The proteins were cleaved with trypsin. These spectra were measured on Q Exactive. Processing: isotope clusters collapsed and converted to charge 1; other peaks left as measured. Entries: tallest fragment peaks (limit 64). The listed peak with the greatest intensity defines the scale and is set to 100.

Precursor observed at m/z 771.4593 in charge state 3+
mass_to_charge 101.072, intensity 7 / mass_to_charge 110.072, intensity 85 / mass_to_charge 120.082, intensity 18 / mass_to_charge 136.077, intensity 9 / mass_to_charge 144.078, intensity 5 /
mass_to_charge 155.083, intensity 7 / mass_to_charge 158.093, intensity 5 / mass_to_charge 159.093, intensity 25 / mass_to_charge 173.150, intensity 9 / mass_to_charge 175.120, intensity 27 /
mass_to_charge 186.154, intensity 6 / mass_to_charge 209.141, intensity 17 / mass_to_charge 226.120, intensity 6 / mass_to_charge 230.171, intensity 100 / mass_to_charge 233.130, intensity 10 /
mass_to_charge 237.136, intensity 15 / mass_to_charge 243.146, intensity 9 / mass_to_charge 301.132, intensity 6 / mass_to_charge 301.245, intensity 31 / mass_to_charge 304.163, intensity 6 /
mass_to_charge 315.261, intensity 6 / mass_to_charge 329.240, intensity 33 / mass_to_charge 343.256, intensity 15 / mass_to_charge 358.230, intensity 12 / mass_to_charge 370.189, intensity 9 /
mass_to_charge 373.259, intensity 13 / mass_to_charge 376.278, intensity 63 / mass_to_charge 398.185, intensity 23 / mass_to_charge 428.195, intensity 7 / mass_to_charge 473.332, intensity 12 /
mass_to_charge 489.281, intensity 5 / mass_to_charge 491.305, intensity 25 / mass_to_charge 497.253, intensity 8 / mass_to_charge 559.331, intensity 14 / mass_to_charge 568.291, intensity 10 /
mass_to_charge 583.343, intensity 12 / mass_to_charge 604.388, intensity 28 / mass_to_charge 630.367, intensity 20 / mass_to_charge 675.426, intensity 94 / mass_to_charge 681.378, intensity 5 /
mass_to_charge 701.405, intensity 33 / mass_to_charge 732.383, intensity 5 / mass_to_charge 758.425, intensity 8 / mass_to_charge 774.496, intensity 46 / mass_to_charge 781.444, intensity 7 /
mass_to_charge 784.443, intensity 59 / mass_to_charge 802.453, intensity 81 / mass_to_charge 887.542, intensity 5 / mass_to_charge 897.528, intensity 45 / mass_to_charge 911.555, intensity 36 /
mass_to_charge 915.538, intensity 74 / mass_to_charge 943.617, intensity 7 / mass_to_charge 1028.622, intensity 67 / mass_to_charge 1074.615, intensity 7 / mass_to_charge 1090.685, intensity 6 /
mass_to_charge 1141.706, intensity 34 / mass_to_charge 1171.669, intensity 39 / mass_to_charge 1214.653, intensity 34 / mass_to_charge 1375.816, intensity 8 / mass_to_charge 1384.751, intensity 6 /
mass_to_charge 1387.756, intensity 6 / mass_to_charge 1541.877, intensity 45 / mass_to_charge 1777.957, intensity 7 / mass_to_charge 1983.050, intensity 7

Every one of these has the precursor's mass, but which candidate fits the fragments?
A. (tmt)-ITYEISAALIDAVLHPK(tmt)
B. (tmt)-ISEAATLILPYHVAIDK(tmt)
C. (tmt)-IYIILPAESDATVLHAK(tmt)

Select B ((tmt)-ISEAATLILPYHVAIDK(tmt)). Matched b and y ions by option: 3 for A, 16 for B and 2 for C.

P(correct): 99%
Peak identities: 110.072: imm(H), 136.077: imm(Y), 209.141: int. HV-CO, 230.171: cleaved tag, 237.136: int. HV, 301.132: int. YH, 315.261: a1, 343.256: b1, 376.278: y1, 398.185: int. PYH, 491.305: y2, 497.253: int. PYHV, 559.331: b3, 568.291: int. PYHVA, 604.388: y3, 630.367: b4, 675.426: y4, 681.378: int. PYHVAI, 701.405: b5, 774.496: y5, 784.443: b6-H2O, 802.453: b6, 887.542: a7, 897.528: b7-H2O, 911.555: y6, 915.538: b7, 1028.622: b8, 1074.615: y7, 1141.706: b9, 1171.669: y8